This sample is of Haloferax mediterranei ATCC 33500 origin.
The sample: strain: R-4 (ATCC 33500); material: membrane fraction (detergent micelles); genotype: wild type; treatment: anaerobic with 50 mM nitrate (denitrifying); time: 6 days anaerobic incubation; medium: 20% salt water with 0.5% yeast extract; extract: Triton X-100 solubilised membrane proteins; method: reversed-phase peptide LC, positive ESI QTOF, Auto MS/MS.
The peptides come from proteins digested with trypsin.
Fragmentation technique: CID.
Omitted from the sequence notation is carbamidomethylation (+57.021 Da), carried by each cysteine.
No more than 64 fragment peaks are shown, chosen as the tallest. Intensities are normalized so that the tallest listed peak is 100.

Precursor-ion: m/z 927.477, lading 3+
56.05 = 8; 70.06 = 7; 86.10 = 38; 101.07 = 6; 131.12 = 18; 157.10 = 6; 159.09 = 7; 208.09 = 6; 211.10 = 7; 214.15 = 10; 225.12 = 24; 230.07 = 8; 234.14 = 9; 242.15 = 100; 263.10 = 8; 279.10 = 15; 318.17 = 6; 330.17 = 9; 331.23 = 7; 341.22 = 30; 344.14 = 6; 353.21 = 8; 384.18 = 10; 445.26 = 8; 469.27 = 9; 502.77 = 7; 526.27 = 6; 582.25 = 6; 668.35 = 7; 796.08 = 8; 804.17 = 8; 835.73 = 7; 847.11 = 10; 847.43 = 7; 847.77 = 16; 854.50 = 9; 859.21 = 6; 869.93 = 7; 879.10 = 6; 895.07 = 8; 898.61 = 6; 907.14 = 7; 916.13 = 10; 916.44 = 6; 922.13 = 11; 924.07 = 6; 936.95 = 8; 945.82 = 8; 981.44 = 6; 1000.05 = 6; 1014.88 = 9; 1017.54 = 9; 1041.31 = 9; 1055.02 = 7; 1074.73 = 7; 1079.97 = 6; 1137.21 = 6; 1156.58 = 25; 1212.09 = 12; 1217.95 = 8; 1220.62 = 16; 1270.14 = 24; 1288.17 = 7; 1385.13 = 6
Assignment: LQVQGFYDVLGHYKDYPPELSALK (strong)
Modified residues: none | Calculated monoisotopic mass: 2779.4221 Da | Intensity explained: 47% | From protein: HEAT repeat domain-containing protein (HFX_1018, I3R3C6) | Protein positions: 199-222 | Measured neutral mass: 2779.409 Da | Order not fixed by the main ion series: L1-Q2, G5-G11, H12-D15, P17-S21, A22-K24
Fragment annotation:
242.15  b(2)
86.10  immonium L/I
341.22  b(3)
1156.58  y(20)^2
225.12  b(2)-NH3
1270.14  y(22)^2
1220.62  b(11)
279.10  internal-YD
1212.09  y(21)-NH3^2
214.15  a(2)
854.50  y(8)
1017.54  y(9)
469.27  b(4)
331.23  y(3)
70.06  immonium P